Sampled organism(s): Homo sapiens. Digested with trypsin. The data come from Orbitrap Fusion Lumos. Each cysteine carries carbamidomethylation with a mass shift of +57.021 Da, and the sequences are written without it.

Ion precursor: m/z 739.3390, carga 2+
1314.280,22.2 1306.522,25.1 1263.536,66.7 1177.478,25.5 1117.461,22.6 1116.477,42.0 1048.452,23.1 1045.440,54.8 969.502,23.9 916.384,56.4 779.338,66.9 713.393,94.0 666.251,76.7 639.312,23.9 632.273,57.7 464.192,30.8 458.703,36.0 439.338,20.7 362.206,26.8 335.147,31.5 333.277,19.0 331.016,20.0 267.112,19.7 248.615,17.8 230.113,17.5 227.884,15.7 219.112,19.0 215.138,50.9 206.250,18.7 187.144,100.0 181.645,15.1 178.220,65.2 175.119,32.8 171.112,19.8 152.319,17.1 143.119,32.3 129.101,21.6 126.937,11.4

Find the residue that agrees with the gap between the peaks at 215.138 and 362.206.
Subtraction gives 147.068, which matches the residue mass of phenylalanine (F) (147.068).

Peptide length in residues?
The peptide is 12 residues long.

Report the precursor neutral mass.
Multiplying (m/z − 1.00728) by 2 gives a neutral mass of 1476.663 Da.

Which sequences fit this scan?
TIFAEHLSDECR (secure)

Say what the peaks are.
175.12 is y1 | 335.15 is y2 | 464.19 is y3 | 666.25 is y5 | 779.34 is y6 | 916.38 is y7 | 458.70 is y7(2+) | 1045.44 is y8 | 1116.48 is y9 | 1263.54 is y10 | 632.27 is y10(2+) | 215.14 is b2 | 362.21 is b3 | 187.14 is a2 | 219.11 is internal FA

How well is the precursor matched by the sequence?
The expected m/z is 739.3406, making the error -2.2 ppm.

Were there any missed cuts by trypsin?
None present.